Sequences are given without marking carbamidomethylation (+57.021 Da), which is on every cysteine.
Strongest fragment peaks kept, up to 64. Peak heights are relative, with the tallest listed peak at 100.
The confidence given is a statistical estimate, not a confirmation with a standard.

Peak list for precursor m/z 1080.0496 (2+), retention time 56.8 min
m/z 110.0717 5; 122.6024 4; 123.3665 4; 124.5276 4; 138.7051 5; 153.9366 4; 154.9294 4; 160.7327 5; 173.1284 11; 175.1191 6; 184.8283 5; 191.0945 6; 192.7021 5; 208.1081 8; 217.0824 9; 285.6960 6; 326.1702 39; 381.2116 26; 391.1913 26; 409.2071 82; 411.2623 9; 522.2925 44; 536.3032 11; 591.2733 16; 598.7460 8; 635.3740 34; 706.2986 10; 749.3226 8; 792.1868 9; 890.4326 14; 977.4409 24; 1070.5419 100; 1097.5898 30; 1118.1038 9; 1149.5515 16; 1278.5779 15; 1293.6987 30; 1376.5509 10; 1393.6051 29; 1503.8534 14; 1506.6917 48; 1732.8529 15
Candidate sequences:
* QPTVLILDEATSALDAESER with an M+1 precursor - fairly confident
Chemical formula: C91H152N24O36 | Intensity explained: 66% | From protein: Mitochondrial potassium channel ATP-binding subunit (ABCB8, Q9NUT2) | Position in protein: 629-648 | Neutral mass: 2158.085 Da (M+1 peak) | Order taken from the database: Q1-V4, A10-T11, A13-L14, A16-E17, S18-E19
Peaks accounted for: {"175.12": "y1", "391.19": "y3", "591.27": "y5", "706.30": "y6", "890.43": "y8", "977.44": "y9", "1149.55": "y11", "1278.58": "y12", "1393.61": "y13", "1506.69": "y14", "1732.85": "y16", "208.11": "b2-H2O", "409.21": "b4-NH3", "522.29": "b5-NH3", "635.37": "b6-NH3", "1070.54": "p-H2O++", "217.08": "internal-ES", "411.26": "internal-PTVL"}

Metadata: Sample: Homo sapiens. Proteins were digested with trypsin. Fragmentation = HCD.